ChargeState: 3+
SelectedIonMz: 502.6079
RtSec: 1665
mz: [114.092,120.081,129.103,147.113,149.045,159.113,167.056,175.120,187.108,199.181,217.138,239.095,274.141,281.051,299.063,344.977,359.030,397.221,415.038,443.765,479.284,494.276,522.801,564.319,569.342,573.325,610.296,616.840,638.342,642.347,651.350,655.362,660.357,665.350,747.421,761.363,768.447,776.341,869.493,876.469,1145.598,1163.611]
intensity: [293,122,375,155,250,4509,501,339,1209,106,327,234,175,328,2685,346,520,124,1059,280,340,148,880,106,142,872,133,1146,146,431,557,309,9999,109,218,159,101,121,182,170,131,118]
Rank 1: SVSSTSATINGGLRR
How sure: 99%
Modifications: none
Monoisotopic mass: 1504.7958 Da
Precursor mass error: +4.0 ppm
Explained intensity: 69%
Bond coverage: 7 of 14
From protein: Villin-like protein (VILL, O15195)
Position in protein: 784-798
Neutral mass: 1504.802 Da
Order not shown by the fragments: S1-V2, T8-R14
Ions assigned: 660.357 [y13^2] | 159.113 [a2] | 187.108 [b2] | 616.840 [y12^2] | 522.801 [y10^2] | 573.325 [y11^2] | 651.350 [y13-H2O^2] | 479.284 [y9^2] | 175.120 [y1] | 655.362 [y6-NH3] | 443.765 [y8^2] | 869.493 [y8-NH3] | 274.141 [b3] | 564.319 [y11-H2O^2] | 768.447 [y7-NH3]

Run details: Material from Homo sapiens was analysed. Tandem mass spectra were obtained by HCD.